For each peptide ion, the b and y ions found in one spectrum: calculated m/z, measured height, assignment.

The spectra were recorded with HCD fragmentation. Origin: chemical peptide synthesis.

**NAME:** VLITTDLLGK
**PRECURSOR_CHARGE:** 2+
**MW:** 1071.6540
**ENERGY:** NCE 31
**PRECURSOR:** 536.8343
MZ=204.134; i=7; ann=y2,
MZ=213.160; i=62; ann=b2,
MZ=317.218; i=11; ann=y3,
MZ=326.244; i=4; ann=b3,
MZ=427.292; i=1; ann=b4,
MZ=430.302; i=8; ann=y4,
MZ=430.758; i=2; ann=y8^2,
MZ=545.329; i=6; ann=y5,
MZ=646.377; i=23; ann=y6,
MZ=747.425; i=77; ann=y7,
MZ=860.509; i=100; ann=y8,
MZ=973.593; i=13; ann=y9
$$$$

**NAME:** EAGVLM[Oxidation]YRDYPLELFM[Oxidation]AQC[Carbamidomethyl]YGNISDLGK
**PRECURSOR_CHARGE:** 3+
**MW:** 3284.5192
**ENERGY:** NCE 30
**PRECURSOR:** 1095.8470
MZ=147.113; i=18; ann=y1,
MZ=201.087; i=5; ann=b2,
MZ=204.134; i=81; ann=y2,
MZ=258.108; i=22; ann=b3,
MZ=317.218; i=59; ann=y3,
MZ=357.177; i=16; ann=b4,
MZ=432.245; i=40; ann=y4,
MZ=470.261; i=4; ann=b5,
MZ=519.277; i=100; ann=y5,
MZ=632.361; i=32; ann=y6,
MZ=656.306; i=17; ann=b11^2,
MZ=712.848; i=27; ann=b12^2,
MZ=746.404; i=22; ann=y7,
MZ=777.369; i=61; ann=b13^2,
MZ=780.360; i=4; ann=b7,
MZ=803.426; i=97; ann=y8,
MZ=833.911; i=42; ann=b14^2,
MZ=907.445; i=7; ann=b15^2,
MZ=966.489; i=75; ann=y9,
MZ=1051.488; i=26; ann=b9,
MZ=1126.520; i=92; ann=y10,
MZ=1214.551; i=72; ann=b10,
MZ=1254.578; i=31; ann=y11,
MZ=1325.615; i=56; ann=y12,
MZ=1408.640; i=16; ann=y23^2,
MZ=1424.688; i=23; ann=b12,
MZ=1472.651; i=21; ann=y13,
MZ=1553.730; i=34; ann=b13,
MZ=1619.719; i=6; ann=y14,
MZ=1666.815; i=20; ann=b14
$$$$

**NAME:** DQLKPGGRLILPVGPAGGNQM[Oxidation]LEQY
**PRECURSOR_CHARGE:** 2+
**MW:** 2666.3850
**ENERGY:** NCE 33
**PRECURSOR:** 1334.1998
MZ=182.081; i=3; ann=y1,
MZ=244.093; i=100; ann=b2,
MZ=310.140; i=5; ann=y2,
MZ=357.177; i=31; ann=b3,
MZ=439.182; i=2; ann=y3,
MZ=485.272; i=2; ann=b4,
MZ=552.266; i=1; ann=y4,
MZ=639.346; i=2; ann=b6,
MZ=699.302; i=1; ann=y5,
MZ=806.980; i=1; ann=b16^2,
MZ=827.360; i=1; ann=y6,
MZ=852.469; i=3; ann=b8,
MZ=864.002; i=1; ann=b18^2,
MZ=921.023; i=1; ann=b19^2,
MZ=965.553; i=3; ann=b9,
MZ=985.053; i=5; ann=b20^2,
MZ=1055.446; i=2; ann=y9,
MZ=1058.570; i=4; ann=b21^2,
MZ=1078.637; i=13; ann=b10,
MZ=1092.068; i=5; ann=y21^2,
MZ=1115.112; i=3; ann=b22^2,
MZ=1179.634; i=3; ann=b23^2,
MZ=1191.721; i=34; ann=b11,
MZ=1212.657; i=2; ann=y23^2,
MZ=1223.536; i=2; ann=y11,
MZ=1243.663; i=3; ann=b24^2,
MZ=1276.686; i=2; ann=y24^2,
MZ=1280.558; i=6; ann=y12,
MZ=1288.774; i=1; ann=b12,
MZ=1387.842; i=8; ann=b13,
MZ=1444.863; i=3; ann=b14,
MZ=1476.679; i=3; ann=y14
$$$$

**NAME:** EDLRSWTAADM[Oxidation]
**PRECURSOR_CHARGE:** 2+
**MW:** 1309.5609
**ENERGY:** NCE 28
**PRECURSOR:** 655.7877
MZ=166.053; i=74; ann=y1,
MZ=245.077; i=4; ann=b2,
MZ=281.080; i=100; ann=y2,
MZ=352.117; i=32; ann=y3,
MZ=423.154; i=12; ann=y4,
MZ=444.714; i=11; ann=b7^2,
MZ=480.233; i=4; ann=b8^2,
MZ=514.262; i=11; ann=b4,
MZ=524.202; i=12; ann=y5,
MZ=591.266; i=26; ann=y10^2,
MZ=601.294; i=5; ann=b5,
MZ=787.373; i=21; ann=b6,
MZ=888.421; i=26; ann=b7,
MZ=959.458; i=39; ann=b8,
MZ=1030.495; i=67; ann=b9,
MZ=1145.522; i=37; ann=b10
$$$$

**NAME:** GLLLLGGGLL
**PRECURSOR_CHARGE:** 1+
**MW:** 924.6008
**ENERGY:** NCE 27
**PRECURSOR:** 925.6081
MZ=171.113; i=3; ann=b2,
MZ=245.186; i=2; ann=y2,
MZ=284.197; i=66; ann=b3,
MZ=359.229; i=2; ann=y4,
MZ=397.281; i=100; ann=b4,
MZ=416.250; i=11; ann=y5,
MZ=510.365; i=42; ann=b5,
MZ=529.334; i=43; ann=y6,
MZ=567.386; i=19; ann=b6,
MZ=624.408; i=24; ann=b7,
MZ=642.419; i=22; ann=y7,
MZ=681.429; i=74; ann=b8,
MZ=755.503; i=7; ann=y8,
MZ=794.513; i=50; ann=b9
$$$$

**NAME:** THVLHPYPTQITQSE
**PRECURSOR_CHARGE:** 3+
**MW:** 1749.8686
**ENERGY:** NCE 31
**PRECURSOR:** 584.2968
MZ=148.060; i=64; ann=y1,
MZ=235.092; i=89; ann=y2,
MZ=239.114; i=30; ann=b2,
MZ=338.182; i=14; ann=b3,
MZ=343.193; i=7; ann=b6^2,
MZ=363.151; i=7; ann=y3,
MZ=424.724; i=18; ann=b7^2,
MZ=451.266; i=11; ann=b4,
MZ=464.199; i=4; ann=y4,
MZ=523.775; i=13; ann=b9^2,
MZ=587.804; i=100; ann=b10^2,
MZ=644.346; i=31; ann=b11^2,
MZ=685.378; i=4; ann=b6,
MZ=694.870; i=14; ann=b12^2,
MZ=758.899; i=8; ann=b13^2,
MZ=848.441; i=28; ann=b7,
MZ=1046.542; i=6; ann=b9,
MZ=1174.600; i=18; ann=b10,
MZ=1287.684; i=4; ann=b11
$$$$